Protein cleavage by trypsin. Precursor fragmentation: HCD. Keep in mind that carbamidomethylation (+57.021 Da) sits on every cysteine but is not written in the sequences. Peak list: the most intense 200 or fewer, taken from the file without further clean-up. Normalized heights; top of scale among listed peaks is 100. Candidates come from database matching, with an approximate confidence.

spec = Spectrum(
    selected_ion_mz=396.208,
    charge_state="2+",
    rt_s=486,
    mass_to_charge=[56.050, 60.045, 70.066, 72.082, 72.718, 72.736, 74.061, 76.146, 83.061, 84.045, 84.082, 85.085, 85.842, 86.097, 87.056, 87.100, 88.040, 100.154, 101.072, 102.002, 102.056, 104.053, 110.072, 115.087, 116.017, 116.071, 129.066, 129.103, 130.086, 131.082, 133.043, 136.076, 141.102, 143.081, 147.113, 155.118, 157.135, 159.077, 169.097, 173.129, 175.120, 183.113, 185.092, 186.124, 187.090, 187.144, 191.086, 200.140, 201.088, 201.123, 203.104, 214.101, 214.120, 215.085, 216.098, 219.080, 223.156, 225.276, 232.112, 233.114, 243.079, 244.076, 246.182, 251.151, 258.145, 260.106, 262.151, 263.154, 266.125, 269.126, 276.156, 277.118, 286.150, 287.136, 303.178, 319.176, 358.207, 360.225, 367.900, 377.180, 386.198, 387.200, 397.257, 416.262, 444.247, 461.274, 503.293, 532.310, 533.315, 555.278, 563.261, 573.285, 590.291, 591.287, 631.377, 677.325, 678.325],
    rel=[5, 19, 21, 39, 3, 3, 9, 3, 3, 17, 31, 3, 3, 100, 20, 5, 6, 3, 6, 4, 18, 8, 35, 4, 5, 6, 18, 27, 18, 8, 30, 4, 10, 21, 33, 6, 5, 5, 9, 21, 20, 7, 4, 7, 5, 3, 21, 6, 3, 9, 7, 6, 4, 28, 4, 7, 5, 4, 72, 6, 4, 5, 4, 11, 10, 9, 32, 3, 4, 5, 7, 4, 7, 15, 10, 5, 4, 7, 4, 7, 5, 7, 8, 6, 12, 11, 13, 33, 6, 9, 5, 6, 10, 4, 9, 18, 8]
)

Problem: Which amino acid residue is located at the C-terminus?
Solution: Lysine, i.e. K.

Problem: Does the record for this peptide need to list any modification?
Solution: None.

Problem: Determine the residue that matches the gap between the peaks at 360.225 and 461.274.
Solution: Delta = 101.049; match: threonine (T) (residue mass 101.048).

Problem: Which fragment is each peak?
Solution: 72.082: V immonium, 74.061: T immonium, 84.082: K-NH3 immonium, 85.085: K-NH3 immonium isotope, 87.056: N immonium, 129.103: y(1)-H2O, 130.086: y(1)-NH3, 133.043: a(1), 147.113: y(1), 232.112: a(2), 233.114: a(2) isotope, 246.182: y(2), 258.145: y(5)-NH3^2+, 260.106: b(2), 269.126: ATN-H2O internal, 287.136: ATN internal, 360.225: y(3), 387.200: prec-H2O^2+, 444.247: y(4)-NH3, 461.274: y(4), 532.310: y(5), 533.315: y(5) isotope, 631.377: y(6)

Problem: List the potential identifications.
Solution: CVATNVK 99%

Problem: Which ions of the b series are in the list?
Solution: b2.

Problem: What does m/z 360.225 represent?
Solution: Assignment for m/z 360.225: y(3), i.e. the last 3 residues (NVK), charge 1+.